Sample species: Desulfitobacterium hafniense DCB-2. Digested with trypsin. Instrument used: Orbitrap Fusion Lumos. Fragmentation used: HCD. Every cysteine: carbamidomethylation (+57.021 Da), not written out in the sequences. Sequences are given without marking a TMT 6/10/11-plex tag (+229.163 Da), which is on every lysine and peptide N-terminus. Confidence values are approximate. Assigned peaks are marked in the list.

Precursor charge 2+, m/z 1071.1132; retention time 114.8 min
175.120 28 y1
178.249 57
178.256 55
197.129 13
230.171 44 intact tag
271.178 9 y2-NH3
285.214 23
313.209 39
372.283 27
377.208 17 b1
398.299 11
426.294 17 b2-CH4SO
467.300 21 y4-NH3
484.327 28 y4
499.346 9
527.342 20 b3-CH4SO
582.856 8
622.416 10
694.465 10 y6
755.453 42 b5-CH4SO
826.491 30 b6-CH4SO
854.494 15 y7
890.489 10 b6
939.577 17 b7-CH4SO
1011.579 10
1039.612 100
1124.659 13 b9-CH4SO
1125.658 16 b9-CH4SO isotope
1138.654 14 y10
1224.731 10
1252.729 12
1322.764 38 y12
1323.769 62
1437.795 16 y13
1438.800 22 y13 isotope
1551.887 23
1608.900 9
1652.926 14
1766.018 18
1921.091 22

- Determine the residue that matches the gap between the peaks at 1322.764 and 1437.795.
  The gap is 115.031, which matches aspartate (D), residue mass 115.027.

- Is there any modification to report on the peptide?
  Yes, modified as follows: oxidation on M1.

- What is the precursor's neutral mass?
  2140.212 Da [(m/z − 1.00728) × 2].

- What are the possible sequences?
  M(ox)ITIDALGQVCPIPVIR (secure, 99%)